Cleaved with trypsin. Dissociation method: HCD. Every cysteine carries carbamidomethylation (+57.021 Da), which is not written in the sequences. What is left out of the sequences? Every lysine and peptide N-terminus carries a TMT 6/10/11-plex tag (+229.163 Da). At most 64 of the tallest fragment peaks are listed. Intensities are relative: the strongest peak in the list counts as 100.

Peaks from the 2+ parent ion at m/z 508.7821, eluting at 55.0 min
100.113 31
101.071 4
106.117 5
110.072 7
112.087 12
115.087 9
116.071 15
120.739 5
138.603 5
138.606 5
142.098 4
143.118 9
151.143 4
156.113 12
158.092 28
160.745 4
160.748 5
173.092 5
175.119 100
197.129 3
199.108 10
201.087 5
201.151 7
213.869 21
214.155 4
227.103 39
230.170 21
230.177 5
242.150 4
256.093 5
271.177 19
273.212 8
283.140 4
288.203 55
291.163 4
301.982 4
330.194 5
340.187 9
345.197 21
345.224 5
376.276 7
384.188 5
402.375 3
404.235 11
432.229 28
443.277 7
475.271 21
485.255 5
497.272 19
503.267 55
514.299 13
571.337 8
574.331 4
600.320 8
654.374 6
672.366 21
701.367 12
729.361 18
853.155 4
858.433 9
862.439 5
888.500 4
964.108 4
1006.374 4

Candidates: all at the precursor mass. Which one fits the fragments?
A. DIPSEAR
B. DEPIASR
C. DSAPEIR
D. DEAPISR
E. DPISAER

Option: C; peptide: DSAPEIR. Series b and y, matched ions: 3 for A, 3 for B, 9 for C, 3 for D and 3 for E.

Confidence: almost certain, 99%
Matched peaks: imm. R-NH3 (112.09), y1-NH3+ (158.09), y1+ (175.12), internal PE-CO (199.11), internal PE (227.10), intact tag (230.17), y2-NH3+ (271.18), y2+ (288.20), internal PEI (340.19), b1+ (345.20), a2+ (404.24), b2+ (432.23), a3+ (475.27), b3-H2O+ (485.26), y4-NH3+ (497.27), b3+ (503.27), y4+ (514.30), b4+ (600.32), y6+ (672.37), a5+ (701.37), b5+ (729.36)